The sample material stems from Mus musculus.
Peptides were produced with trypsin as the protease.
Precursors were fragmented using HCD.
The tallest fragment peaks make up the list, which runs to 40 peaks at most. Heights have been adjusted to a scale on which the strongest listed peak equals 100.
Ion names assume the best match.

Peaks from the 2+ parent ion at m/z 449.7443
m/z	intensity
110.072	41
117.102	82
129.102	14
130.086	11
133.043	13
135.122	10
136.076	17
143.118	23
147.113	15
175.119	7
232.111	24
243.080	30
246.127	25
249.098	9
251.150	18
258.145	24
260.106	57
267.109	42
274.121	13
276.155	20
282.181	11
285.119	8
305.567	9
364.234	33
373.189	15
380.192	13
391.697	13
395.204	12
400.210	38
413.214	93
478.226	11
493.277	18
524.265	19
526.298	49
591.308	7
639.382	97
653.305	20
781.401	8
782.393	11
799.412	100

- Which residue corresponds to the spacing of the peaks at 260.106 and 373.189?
  With a residue mass of 113.084, leucine or isoleucine (L/I) matches the gap of 113.083.

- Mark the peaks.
  y1 +K	147.113
y2 +E	276.155
y3 +H	413.214
y4 +L	526.298
y5 +L	639.382
y6 +C[Carbamidomethyl]	799.412
y6^2+	400.210
b2 +VC[Carbamidomethyl]	260.106
b3 +L	373.189
y1-H2O	129.102
y1-NH3	130.086
y2-H2O	258.145
y3-H2O	395.204
y6-H2O	781.401
y6-NH3	782.393
y6-NH3^2+	391.697
a2	232.111
int C[Carbamidomethyl]L-CO	246.127
int HE-H2O	249.098
int LH	251.150
int HE	267.109
int C[Carbamidomethyl]L	274.121
int LLH	364.234
int LHE	380.192
int LLHE	493.277
int C[Carbamidomethyl]LLH	524.265
H immonium	110.072
C(cam) immonium	133.043

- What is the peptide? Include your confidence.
  VC[Carbamidomethyl]LLHEK 99%

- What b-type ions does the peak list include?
  b2 and b3.

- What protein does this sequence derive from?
  Albumin (Alb, P07724), residues 484 to 490.

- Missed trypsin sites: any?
  None.

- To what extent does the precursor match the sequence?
  With a calculated m/z of 449.7444, the error comes to -0.2 ppm.